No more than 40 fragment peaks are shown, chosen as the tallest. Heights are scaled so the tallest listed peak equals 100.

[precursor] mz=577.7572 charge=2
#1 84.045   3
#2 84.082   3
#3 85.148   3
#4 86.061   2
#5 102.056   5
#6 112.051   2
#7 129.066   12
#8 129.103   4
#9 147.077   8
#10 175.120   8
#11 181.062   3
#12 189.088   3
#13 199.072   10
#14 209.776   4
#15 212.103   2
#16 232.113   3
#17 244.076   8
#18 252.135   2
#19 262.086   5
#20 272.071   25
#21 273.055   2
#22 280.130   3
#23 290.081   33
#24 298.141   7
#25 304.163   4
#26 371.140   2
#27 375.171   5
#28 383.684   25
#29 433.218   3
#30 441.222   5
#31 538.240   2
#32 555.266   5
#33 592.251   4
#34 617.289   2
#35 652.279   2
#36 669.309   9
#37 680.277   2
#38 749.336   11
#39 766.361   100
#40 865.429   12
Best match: EC[Carbamidomethyl]VPNNHER
P(correct): 0.99
Other candidates: none in contention
Modified residues: carbamidomethylation on C2
Molecular formula: C45H71N17O17S
Precursor mass error: +5.5 ppm
Share of listed intensity explained: 76%
Order not shown by the fragments: E1-C2
Marked peaks:
y6 766.361
b2 290.081
y6 2+ 383.684
b2-H2O 272.071
y7 865.429
y6-NH3 749.336
y5 669.309
y1 175.120
y4 555.266
y6-NH3 2+ 375.171
a1 102.056
y3 441.222
a2 262.086
y2 304.163
internal-PNNHE 592.251
y7 2+ 433.218
E-H2O immonium 84.045
y5-NH3 652.279
b3-H2O 371.140
internal-PN 212.103
y4-NH3 538.240

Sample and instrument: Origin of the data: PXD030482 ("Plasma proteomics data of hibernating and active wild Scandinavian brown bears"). Biological source: Ursus arctos arctos. Sample details: material: blood plasma (EDTA); extract: 50K MWCO filter permeate. Digestion: trypsin. Spectra were acquired by HCD fragmentation; the instrument was Q Exactive HF.